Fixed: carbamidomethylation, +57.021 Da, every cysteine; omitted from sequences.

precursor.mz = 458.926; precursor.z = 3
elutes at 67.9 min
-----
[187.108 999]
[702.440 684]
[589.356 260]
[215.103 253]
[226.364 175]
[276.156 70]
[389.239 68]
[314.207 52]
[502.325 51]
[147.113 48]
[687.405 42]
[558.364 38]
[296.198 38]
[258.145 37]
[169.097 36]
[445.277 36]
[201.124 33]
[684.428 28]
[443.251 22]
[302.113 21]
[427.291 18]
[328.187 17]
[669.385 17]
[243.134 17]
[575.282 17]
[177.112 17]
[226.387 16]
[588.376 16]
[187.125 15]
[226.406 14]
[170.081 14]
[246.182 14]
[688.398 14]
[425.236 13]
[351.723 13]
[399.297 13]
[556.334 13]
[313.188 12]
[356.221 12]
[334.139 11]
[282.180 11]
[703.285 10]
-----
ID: FADALGLELAQVK
ID confidence: probable, 90%
Mods: none; Formula: C63H103N15O19; Explained intensity: 7%; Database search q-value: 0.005
Matched peaks: 147.113: y1, 246.182: y2, 334.139: b3, 445.277: y4, 558.364: y5, 575.282: b6, 669.385: y6-18, 687.405: y6

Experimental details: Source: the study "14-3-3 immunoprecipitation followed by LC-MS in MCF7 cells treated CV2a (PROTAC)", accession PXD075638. In terms of species, the sample is from Homo sapiens. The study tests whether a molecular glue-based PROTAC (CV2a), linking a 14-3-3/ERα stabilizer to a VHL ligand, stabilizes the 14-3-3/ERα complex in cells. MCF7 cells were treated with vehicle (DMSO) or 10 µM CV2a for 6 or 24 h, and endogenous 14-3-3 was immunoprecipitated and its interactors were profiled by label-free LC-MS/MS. Digestion: trypsin. Instrument used: Orbitrap Exploris 480. Fragmentation used: HCD.